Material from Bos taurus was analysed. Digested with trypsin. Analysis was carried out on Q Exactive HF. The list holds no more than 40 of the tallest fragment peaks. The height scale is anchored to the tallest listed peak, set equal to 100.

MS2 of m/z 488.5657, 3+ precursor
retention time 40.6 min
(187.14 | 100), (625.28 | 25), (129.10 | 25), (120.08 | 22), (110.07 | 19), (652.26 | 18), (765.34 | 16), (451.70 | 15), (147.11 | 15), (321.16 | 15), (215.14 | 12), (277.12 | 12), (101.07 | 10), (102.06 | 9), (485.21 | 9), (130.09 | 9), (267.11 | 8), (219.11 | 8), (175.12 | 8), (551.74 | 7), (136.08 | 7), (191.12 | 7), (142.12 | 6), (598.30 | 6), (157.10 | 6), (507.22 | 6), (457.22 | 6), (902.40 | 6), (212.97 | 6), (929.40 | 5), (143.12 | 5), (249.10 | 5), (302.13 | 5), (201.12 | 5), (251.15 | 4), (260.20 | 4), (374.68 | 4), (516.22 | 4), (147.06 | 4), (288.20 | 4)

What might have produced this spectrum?
TIFAEHISDEC(+71.04)K
Assignment confidence: near certain
Alternatives: none close

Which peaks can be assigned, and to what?
y1 at 147.11, y2 at 321.16, y5 at 652.26, y6 at 765.34, y7 at 902.40, y7²⁺ at 451.70, y8²⁺ at 516.22, y9²⁺ at 551.74, y10²⁺ at 625.28, b2 at 215.14, y1-H2O at 129.10, y1-NH3 at 130.09, y8-H2O²⁺ at 507.22, a2 at 187.14, int FA-CO at 191.12, int IS at 201.12, int FA at 219.11, int EH-H2O at 249.10, int HI at 251.15, int EH at 267.11, int FAEH at 485.21, immonium E at 102.06, immonium H at 110.07, immonium F at 120.08

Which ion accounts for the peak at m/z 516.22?
What appears at m/z 516.22 is y8²⁺, namely the last 8 residues (EHISDECK), charge 2+.

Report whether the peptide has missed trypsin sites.
Zero missed sites.